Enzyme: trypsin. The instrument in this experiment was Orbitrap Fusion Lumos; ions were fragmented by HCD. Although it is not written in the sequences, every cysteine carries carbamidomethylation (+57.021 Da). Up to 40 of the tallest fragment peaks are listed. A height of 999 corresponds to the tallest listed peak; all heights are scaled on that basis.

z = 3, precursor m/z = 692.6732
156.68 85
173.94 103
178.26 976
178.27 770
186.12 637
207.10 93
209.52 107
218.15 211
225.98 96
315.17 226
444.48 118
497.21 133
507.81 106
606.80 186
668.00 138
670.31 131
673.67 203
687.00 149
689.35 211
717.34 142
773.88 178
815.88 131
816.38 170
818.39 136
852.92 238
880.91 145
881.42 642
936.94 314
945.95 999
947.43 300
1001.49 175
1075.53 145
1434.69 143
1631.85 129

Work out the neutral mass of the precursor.
Neutral mass: 2074.998 Da; formula: (m/z − 1.00728) × 3.

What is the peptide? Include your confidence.
* GKEGSALTEGAKEEGGEEVAK: 0.99

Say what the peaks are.
m/z 218.15: y2 +AK
m/z 689.35: y7
m/z 818.39: y8 +E
m/z 947.43: y9 +E
m/z 1075.53: y10 +K
m/z 717.34: y14(2+)
m/z 773.88: y15(2+) +L
m/z 852.92: y17(2+) +SA
m/z 881.42: y18(2+) +G
m/z 945.95: y19(2+) +E
m/z 673.67: y20(3+) +K
m/z 186.12: b2 +GK
m/z 315.17: b3 +E
m/z 1001.49: b11
m/z 815.88: b17(2+)
m/z 936.94: y19-18(2+)
m/z 687.00: precursor-17(3+)
m/z 816.38: b17(2+) isotope